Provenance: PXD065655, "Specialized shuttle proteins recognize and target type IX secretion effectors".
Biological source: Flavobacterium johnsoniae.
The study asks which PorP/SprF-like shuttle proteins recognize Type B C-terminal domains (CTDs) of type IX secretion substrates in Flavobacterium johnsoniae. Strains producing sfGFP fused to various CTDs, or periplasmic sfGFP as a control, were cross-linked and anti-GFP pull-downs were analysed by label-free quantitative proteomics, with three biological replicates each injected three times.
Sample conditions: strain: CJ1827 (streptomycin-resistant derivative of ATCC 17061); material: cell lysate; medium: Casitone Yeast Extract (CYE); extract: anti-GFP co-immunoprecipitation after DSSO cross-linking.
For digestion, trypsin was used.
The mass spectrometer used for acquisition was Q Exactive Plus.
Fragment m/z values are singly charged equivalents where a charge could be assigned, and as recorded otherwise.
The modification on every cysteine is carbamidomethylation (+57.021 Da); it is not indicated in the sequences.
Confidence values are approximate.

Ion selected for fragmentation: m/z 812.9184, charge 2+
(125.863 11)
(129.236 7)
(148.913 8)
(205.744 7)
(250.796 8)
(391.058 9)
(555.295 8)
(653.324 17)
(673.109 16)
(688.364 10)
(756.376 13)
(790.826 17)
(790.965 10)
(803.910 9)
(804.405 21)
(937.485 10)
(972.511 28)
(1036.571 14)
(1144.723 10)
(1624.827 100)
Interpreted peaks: y10++ at 555.295 | b6+ at 653.324 | y6+ at 688.364 | y14++ at 756.376 | p-H2O++ at 803.910 | p-NH3++ at 804.405 | b9+ at 937.485 | y9+ at 972.511 | p+ at 1624.827
Matches: {"LSSDLHNAVVAQNEK": "very likely"}
Modified residues: none; Formula: C68H113N21O25; Calculated monoisotopic mass: 1623.8216 Da; Precursor mass error: +0.4 ppm; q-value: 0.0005; Order not fixed by the main ion series: S2-L5, N7-V9, V10-K15